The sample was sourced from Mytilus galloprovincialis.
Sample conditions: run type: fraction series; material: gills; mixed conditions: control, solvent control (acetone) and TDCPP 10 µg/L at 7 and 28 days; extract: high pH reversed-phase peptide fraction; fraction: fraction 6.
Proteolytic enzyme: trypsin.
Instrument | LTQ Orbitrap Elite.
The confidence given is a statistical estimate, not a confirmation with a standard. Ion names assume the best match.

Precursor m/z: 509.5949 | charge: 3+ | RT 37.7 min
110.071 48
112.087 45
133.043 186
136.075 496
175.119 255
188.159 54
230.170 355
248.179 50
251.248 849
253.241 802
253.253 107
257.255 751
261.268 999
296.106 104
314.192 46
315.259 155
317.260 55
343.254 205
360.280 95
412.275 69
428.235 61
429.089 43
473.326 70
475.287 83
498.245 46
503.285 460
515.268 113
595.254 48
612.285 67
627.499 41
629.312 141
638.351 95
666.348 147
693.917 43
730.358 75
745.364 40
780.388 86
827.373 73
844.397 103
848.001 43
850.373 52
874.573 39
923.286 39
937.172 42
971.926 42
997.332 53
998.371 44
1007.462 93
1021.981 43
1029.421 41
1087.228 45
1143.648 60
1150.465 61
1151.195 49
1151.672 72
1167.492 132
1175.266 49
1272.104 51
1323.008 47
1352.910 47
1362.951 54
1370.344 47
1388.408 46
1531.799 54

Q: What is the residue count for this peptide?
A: Number of residues: 10.

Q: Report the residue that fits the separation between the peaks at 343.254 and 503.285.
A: Taking the difference yields 160.031, in agreement with cysteine (C) with carbamidomethylation, residue mass 160.031.

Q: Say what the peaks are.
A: 175.12 y1; 343.25 b1; 503.29 b2; 666.35 b3; 780.39 b4; 314.19 y2-NH3; 428.24 y3-NH3; 515.27 y4-NH3; 629.31 y5-NH3; 730.36 y6-NH3; 844.40 y7-NH3; 1007.46 y8-NH3; 1167.49 y9-NH3; 315.26 a1; 475.29 a2; 638.35 a3; 112.09 R-NH3 immonium; 133.04 C(cam) immonium; 136.08 Y immonium; 230.17 tag ion

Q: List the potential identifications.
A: {"[+229.1629]-LC[+57.0215]YNTNSNRR": "99%"}

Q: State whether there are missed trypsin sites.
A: 1; cleavage was missed after R9.

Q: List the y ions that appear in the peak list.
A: y1.

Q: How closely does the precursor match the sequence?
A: Theory gives m/z 509.5947; the error is then +0.4 ppm.